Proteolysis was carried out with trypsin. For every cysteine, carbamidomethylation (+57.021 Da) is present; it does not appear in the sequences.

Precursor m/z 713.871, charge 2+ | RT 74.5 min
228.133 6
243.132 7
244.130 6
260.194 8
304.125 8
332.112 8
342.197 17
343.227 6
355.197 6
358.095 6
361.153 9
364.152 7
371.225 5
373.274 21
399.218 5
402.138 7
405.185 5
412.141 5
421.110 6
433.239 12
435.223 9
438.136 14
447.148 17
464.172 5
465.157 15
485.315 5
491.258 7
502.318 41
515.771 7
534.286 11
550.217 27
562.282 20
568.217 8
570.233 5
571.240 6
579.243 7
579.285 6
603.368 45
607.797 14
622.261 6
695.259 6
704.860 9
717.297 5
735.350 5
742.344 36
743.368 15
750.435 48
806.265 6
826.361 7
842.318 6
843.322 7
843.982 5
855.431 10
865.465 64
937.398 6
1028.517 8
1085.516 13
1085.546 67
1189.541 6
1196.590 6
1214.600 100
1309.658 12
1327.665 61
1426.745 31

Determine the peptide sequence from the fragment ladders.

The 2+ precursor at m/z 713.871 corresponds to a neutral mass of 1425.727 Da.

y ions read from the C-terminal end; the starting point is water plus a proton (19.018):
y2 260.194: +241.176 = a gap that may be K + L/I (this step gives no order)
y3 373.274: +113.080 = L/I
y4 502.318: +129.044 = E
y5 603.368: +101.050 = T
y6 750.435: +147.067 = F
y7 865.465: +115.030 = D
y8 1028.517: +163.052 = Y
y9 1085.546: +57.029 = G
y10 1214.600: +129.054 = E
y11 1327.665: +113.065 = L/I
End of the y ladder to MH+: 99.07 = V

b series, N-terminal residue first, counted from a proton (1.007):
b? 342.197: +341.190 = residues not identified by this step
b? 399.218: +57.021 = G
b? 562.282: +163.064 = Y

Together the steps give VLEGYDFTEL(241.176 Da), with each open stretch written as its mass. Leu and Ile weigh the same, so both are written L.

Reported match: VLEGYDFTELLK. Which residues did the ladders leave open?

- LK: calculated 241.179, observed 241.176
Its calculated mass is 1425.739 Da, and the precursor gives 1425.727.

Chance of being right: 99%
Fragment matches:
ion	m/z
y2 +LK	260.19
y3 +L	373.27
y4 +E	502.32
y5 +T	603.37
y6 +F	750.44
y7 +D	865.47
y7²⁺	433.24
y8 +Y	1028.52
y9 +G	1085.55
y10 +E	1214.60
y10²⁺	607.80
y11 +L	1327.67
b3 +VLE	342.20
b4 +G	399.22
b5 +Y	562.28
y10-H2O	1196.59
y11-H2O	1309.66
a4	371.23
a5	534.29
precursor-H2O²⁺	704.86
int LE	243.13
int EGYD	465.16